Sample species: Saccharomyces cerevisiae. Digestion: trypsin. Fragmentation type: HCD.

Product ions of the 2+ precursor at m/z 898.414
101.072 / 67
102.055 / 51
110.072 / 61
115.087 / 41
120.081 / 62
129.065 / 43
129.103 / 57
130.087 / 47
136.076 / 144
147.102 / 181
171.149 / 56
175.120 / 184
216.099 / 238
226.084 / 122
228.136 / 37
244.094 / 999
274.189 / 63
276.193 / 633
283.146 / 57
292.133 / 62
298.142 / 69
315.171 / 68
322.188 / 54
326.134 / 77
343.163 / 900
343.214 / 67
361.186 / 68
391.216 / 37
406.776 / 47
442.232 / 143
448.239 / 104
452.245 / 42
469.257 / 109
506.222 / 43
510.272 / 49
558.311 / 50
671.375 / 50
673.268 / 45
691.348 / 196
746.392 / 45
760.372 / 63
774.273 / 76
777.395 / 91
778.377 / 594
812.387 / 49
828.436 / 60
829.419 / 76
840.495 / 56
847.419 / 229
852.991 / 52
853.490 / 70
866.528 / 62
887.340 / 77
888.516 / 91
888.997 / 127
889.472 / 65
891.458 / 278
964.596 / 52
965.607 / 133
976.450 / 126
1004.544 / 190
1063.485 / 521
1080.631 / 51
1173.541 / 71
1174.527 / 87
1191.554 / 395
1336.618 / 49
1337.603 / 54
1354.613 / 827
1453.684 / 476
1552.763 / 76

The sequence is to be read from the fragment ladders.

The precursor at m/z 898.414 with charge 2+ has a neutral mass of 1794.813 Da.

From the C-terminus, the y series, with water plus one proton (19.018) as its origin:
y1 175.120: +156.102 = R
y2 322.188: +147.068 = F
y3 469.257: +147.069 = F
y(n) 847.419: +378.162 = an unresolved gap
y(n) 976.450: +129.031 = E
y(n) 1063.485: +87.035 = S
y(n) 1191.554: +128.069 = Q
y(n) 1354.613: +163.059 = Y
y(n) 1453.684: +99.071 = V
y(n) 1552.763: +99.079 = V
What is left from the last y ion to MH+: 243.06 = an unresolved gap

Start at 1.007 (a proton) and follow the b series from the N-terminus:
b2 244.094: +243.087 = a gap that may be D + Q, or E + N, or G + W (this step gives no order)
b3 343.163: +99.069 = V
b4 442.232: +99.069 = V

Partial sequence: [243.087]VVYQSE[378.162]FFR.

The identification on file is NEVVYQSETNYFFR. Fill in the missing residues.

Gap 243.087 -> NE (243.086)
Gap 378.162 -> TNY (378.154)
Its calculated mass is 1794.821 Da, and the precursor gives 1794.813.

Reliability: 90%
Peak labels: 244.094 (b2); 343.163 (b3); 1354.613 (y10); 1063.485 (y8); 1453.684 (y11); 1191.554 (y9); 216.099 (a2); 847.419 (y6); 175.120 (y1); 136.076 (immonium Y); 442.232 (b4); 976.450 (y7); 226.084 (b2-H2O); 469.257 (y3); 1174.527 (y9-NH3); 326.134 (b3-NH3); 1552.763 (y12); 1173.541 (y9-H2O); 315.171 (a3); 101.072 (immonium Q); 292.133 (internal-YQ); 120.081 (immonium F); 322.188 (y2); 1337.603 (y10-NH3); 102.055 (immonium E); 1336.618 (y10-H2O)